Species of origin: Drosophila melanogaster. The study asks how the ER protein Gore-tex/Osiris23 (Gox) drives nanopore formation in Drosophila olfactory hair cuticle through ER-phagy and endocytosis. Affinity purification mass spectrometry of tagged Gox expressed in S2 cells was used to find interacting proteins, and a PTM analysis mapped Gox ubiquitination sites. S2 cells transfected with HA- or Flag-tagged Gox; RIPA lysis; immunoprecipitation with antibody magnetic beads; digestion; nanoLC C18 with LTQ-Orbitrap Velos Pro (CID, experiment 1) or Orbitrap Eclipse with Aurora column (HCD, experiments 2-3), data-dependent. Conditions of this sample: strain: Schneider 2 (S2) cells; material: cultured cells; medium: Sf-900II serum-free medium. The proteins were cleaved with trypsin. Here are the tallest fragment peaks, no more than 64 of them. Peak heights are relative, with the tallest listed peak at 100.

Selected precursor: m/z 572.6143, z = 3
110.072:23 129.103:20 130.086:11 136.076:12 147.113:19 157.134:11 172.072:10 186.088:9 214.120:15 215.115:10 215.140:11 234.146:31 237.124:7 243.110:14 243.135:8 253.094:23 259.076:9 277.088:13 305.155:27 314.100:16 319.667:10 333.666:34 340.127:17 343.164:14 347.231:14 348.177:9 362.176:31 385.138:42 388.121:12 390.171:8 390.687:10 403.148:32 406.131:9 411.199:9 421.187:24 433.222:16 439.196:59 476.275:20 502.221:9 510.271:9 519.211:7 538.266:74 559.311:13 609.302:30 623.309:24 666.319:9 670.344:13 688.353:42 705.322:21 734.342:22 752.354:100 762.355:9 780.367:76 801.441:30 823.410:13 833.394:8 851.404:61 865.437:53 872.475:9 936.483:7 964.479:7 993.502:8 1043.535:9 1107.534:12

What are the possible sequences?
1) HDSVVAGGGAIEM(+15.99)ELSK | near certain

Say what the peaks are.
110.072: immonium H, 129.103: y1-H2O, 130.086: y1-NH3, 147.113: y1, 172.072: int GGG, 186.088: int AGG, 215.140: int IE-CO, 234.146: y2, 243.110: int AGGG, 243.135: int IE, 253.094: b2, 259.076: int EM(+15.99)-H2O, 277.088: int EM(+15.99), 305.155: b6^2, 333.666: b7^2, 340.127: b3, 347.231: y3, 362.176: b8^2, 388.121: int EM(+15.99)E-H2O, 390.171: int IEM(+15.99), 390.687: b9^2, 406.131: int EM(+15.99)E, 411.199: a4, 421.187: b4-H2O, 433.222: y7^2, 439.196: b4, 476.275: y4, 510.271: a5, 519.211: int IEM(+15.99)E, 538.266: b5, 559.311: y5-CH4SO, 609.302: b6, 623.309: y5, 666.319: b7, 688.353: y6-CH4SO, 734.342: y6-H2O, 752.354: y6, 762.355: b9-H2O, 780.367: b9, 801.441: y7-CH4SO, 823.410: a10, 833.394: b10-H2O, 851.404: b10, 865.437: y7, 872.475: y8-CH4SO, 936.483: y8, 993.502: y9, 1043.535: y11-CH4SO, 1107.534: y11

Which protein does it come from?
T-complex protein 1 subunit eta (CCT7, Q9VHL2), residues 401 to 417.